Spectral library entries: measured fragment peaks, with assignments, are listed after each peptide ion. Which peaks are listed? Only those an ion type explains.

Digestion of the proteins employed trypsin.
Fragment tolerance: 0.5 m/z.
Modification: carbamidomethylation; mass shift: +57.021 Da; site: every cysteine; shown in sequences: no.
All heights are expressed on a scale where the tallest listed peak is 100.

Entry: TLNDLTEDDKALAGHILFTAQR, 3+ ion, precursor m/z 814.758
444.32,8 b4+
557.32,7 b5+
622.38,18 y5+
623.37,9 y5+ iso1
713.61,20 y13++
735.46,64 y6+
736.55,20 y6+ iso1
743.69,63 y20+++
770.84,10 y14++
781.26,12 y21+++
828.61,8 y15++
848.52,32 y7+
849.61,10 y7+ iso1
854.64,14 b16++
893.23,34 y16++
911.08,12 b17++
934.68,12 y17-H2O++
943.75,100 y17++
985.66,8 y8+
1000.32,31 y18++
1042.72,14 y9+
1043.78,8 y9+ iso1
1057.95,38 y19++
1113.74,14 y10+
1114.88,69 y20++
How sure: firm

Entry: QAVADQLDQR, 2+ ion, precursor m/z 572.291
182.10,5 b2-H2O+
282.12,7 b3-NH3+
286.15,14 y2-NH3+
299.17,8 b3+
303.18,97 y2+
414.38,10 y7-H2O++
418.26,30 y3+
423.34,10 y7++
467.29,7 b5-H2O+
468.28,10 b5-NH3+
472.78,41 y8++
485.27,7 b5+
531.37,46 y4+
532.45,8 y4+ iso1
595.26,5 b6-H2O+
596.27,10 b6-NH3+
641.41,6 y5-H2O+
642.41,14 y5-NH3+
659.40,59 y5+
708.35,5 b7-H2O+
709.40,22 b7-NH3+
823.47,100 b8-H2O+
841.48,13 b8+
845.47,56 y7+
944.54,33 y8+
How sure: firm

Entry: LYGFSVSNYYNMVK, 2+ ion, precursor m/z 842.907
491.37,12 y4+
654.38,21 y5+
786.63,14 y13++
817.49,14 y6+
931.50,19 y7+
932.61,10 y7+ iso1
1018.59,100 y8+
1019.56,30 y8+ iso1
1117.60,26 y9+
1118.76,16 y9+ iso1
1204.71,41 y10+
1205.71,16 y10+ iso1
1408.76,17 y12+
How sure: firm

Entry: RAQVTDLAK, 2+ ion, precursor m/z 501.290
147.04,3 y1+
218.13,9 y2+
331.26,26 y3+
446.35,4 y4+
455.21,8 b4+
547.36,3 y5+
556.50,5 b5+
628.48,3 y6-H2O+
646.48,3 y6+
654.39,6 b6-NH3+
671.41,100 b6+
767.41,3 b7-NH3+
784.49,33 b7+
845.54,3 y8+
855.53,52 b8+
856.45,4 b8+ iso1
How sure: firm

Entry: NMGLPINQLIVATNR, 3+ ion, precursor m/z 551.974
303.20,15 b3+
390.26,31 y3+
416.22,35 b4+
417.26,9 b4+ iso1
434.69,15 b8++
461.34,55 y4+
462.27,21 y4+ iso1
491.41,49 b9++
560.41,100 y5+
561.42,21 y5+ iso1
597.60,34 b11++
620.09,94 y11++
626.40,9 b6+
633.09,23 b12++
673.51,50 y6+
674.57,10 y6+ iso1
696.12,23 y13-H2O++
705.17,30 y13++
740.59,9 b14++ or b7+
868.53,38 b8+
869.61,9 b8+ iso1
981.57,38 b9+
982.72,11 b9+ iso1
1094.75,12 b10+
How sure: firm

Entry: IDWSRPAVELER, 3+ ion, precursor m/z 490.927
229.09,5 b2+
407.18,2 y7++
417.33,2 y3+
463.28,2 b8++
529.05,15 y9++
546.43,3 y4+
613.05,2 y10-H2O++
622.10,100 y10++
679.63,33 y11++
How sure: firm